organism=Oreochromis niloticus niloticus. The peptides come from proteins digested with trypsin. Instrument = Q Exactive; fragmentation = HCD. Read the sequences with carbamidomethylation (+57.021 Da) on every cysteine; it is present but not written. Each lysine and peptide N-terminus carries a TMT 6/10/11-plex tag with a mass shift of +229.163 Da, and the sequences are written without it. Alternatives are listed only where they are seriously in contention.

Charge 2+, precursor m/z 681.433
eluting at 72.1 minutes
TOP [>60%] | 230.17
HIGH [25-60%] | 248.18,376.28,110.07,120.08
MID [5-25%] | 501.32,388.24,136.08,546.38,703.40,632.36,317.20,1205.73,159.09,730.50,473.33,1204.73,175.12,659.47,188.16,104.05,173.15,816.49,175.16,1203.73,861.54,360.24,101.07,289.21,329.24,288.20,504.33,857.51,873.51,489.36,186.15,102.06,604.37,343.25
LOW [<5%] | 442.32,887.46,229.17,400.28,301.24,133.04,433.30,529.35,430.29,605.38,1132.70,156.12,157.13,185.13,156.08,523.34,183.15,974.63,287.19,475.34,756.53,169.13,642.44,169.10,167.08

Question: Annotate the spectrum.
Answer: y1 at 376.28; y2 at 489.36; y3 at 546.38; y4 at 659.47; y5 at 730.50; y6 at 861.54; y7 at 974.63; b1 at 317.20; b2 at 388.24; b3 at 501.32; b4 at 632.36; b5 at 703.40; b6 at 816.49; b7 at 873.51; y3-NH3 at 529.35; y4-NH3 at 642.44; a1 at 289.21; a2 at 360.24; a3 at 473.33; a4 at 604.37; imm M at 104.05; cleaved tag at 230.17

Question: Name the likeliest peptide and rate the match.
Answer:
1. SALMALGLK: almost certain

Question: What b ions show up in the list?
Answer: b1, b2, b3, b4, b5, b6 and b7.

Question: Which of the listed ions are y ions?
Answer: y1, y2, y3, y4, y5, y6 and y7.

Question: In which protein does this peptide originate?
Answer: Splicing factor 3a, subunit 3 (SF3A3, I3JVQ3), residues 265 to 273.

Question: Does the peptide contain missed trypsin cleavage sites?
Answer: Count: 0.